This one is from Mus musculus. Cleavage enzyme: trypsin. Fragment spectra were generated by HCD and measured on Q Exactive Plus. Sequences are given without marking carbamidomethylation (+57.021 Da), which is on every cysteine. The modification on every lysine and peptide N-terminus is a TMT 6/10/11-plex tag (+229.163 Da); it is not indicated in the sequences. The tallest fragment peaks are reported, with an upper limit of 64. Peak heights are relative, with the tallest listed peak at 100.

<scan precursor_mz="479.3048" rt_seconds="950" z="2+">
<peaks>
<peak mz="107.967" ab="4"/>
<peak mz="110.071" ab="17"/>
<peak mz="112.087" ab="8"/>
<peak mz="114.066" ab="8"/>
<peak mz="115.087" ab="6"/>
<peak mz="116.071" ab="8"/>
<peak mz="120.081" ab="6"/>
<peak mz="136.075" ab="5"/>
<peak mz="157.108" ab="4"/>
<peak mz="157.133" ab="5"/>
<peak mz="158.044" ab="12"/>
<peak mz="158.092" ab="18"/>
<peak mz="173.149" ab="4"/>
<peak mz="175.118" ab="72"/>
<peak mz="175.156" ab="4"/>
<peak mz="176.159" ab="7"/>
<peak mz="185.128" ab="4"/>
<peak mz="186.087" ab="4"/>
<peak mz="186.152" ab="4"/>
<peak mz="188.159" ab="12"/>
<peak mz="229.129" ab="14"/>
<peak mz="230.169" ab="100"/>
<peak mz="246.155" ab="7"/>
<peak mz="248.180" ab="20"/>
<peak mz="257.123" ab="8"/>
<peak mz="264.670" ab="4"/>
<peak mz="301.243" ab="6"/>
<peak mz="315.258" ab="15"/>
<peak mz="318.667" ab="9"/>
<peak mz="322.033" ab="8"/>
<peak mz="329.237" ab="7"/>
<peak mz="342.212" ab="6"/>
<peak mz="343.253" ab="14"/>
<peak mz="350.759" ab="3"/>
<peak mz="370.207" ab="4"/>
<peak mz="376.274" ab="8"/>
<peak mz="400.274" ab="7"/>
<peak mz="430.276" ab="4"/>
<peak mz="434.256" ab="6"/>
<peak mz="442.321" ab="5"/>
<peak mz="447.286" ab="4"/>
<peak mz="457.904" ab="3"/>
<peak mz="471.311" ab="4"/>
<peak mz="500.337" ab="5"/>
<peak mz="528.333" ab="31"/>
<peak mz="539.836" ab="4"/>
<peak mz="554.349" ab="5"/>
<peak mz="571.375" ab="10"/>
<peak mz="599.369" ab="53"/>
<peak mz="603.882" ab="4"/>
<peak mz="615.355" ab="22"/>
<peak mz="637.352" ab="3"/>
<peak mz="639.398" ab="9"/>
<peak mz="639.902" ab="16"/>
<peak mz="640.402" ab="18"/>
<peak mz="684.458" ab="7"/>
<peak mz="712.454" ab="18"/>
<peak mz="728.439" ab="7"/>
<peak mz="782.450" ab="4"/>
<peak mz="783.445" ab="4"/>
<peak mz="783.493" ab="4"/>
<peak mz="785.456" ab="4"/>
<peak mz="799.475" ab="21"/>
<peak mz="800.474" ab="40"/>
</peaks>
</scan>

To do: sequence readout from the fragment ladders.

Precursor m/z = 479.3048, charge = 2+, neutral mass = 956.595 Da.

Take water plus a proton (19.018) as the start and read the y series from the C-terminus:
y1 175.118: +156.100 = R
y2 246.155: +71.037 = A
y4 430.276: +184.121 = maybe A + L/I; order not shown
y6 615.355: +185.079 = maybe A + N, or G + Q; order not shown
Intact peptide (MH+) less the final y ion: 342.25 = L/I with the terminal +229.16

Reading from the N-terminal end, the b series starts at a proton (1.007):
b1 343.253: +342.246 = L/I with the terminal +229.16
b2 400.274: +57.021 = G
b3 528.333: +128.059 = Q
b4 599.369: +71.036 = A
b5 712.454: +113.085 = L/I
b6 783.493: +71.039 = A
Delta mass, final b ion to full peptide (MH+ minus water): 156.10 = R

Result: IGQAIAR, 956.597 Da (calculated). These steps cannot tell L from I.

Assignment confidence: very high, 99%
Peak identities:
y1: 175.118
y2: 246.155
y4: 430.276
y6: 615.355
b1: 343.253
b2: 400.274
b3: 528.333
b4: 599.369
b5: 712.454
b6: 783.493
y1-18: 157.108
y1-17: 158.092
y2-17: 229.129
y3-17: 342.212
a1: 315.258
a3: 500.337
a4: 571.375
a5: 684.458
internal GQA: 257.123
internal GQAI: 370.207
imm R-17: 112.087
whole tag: 230.169